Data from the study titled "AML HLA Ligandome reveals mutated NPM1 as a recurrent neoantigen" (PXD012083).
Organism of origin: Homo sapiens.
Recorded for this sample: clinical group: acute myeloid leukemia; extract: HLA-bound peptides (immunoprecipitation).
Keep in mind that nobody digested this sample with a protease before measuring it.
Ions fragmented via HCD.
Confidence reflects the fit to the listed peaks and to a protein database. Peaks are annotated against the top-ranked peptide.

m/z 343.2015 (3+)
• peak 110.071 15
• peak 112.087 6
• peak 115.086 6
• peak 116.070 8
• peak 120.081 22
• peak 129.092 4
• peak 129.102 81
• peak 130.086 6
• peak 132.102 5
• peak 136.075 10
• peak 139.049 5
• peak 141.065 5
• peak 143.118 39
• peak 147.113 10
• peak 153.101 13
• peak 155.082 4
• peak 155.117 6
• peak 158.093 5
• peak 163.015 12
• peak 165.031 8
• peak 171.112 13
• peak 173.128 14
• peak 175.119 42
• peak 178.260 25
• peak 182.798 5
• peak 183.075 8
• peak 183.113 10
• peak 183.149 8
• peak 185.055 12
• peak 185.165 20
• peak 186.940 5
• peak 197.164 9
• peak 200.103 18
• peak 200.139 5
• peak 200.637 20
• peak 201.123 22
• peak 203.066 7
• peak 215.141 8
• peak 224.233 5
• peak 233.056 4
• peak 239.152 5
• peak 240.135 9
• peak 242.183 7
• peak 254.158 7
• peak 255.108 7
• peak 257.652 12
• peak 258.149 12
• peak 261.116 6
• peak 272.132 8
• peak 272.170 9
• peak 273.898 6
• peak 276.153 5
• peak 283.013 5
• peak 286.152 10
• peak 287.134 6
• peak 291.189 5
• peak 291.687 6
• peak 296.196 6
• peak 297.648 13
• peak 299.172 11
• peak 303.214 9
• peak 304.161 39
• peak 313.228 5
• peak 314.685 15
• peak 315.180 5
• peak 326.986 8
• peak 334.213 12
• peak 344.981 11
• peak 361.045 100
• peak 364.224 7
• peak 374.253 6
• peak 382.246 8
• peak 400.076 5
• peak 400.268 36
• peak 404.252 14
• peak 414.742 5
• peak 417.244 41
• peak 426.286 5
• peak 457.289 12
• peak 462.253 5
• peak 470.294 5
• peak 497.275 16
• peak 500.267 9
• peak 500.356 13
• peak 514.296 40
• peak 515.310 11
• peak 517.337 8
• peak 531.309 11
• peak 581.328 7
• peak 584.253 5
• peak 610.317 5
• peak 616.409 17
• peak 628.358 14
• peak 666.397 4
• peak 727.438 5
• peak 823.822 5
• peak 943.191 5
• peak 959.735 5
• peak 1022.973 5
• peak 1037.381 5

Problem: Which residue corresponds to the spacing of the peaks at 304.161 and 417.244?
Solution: Delta = 113.083; match: leucine or isoleucine (L/I) (residue mass 113.084).

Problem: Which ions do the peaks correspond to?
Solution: y1 +R 175.119, y2 +E 304.161, y3 +L 417.244, b2 +KI 242.183, b5 +ASN 514.296, b5²⁺ 257.652, y1-NH3 158.093, y2-H2O 286.152, y2-NH3 287.134, b3-NH3 296.196, b4-H2O 382.246, b5-NH3 497.275, imm. R-NH3 112.087

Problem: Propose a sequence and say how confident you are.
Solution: KIASNPLER (very high, 99%)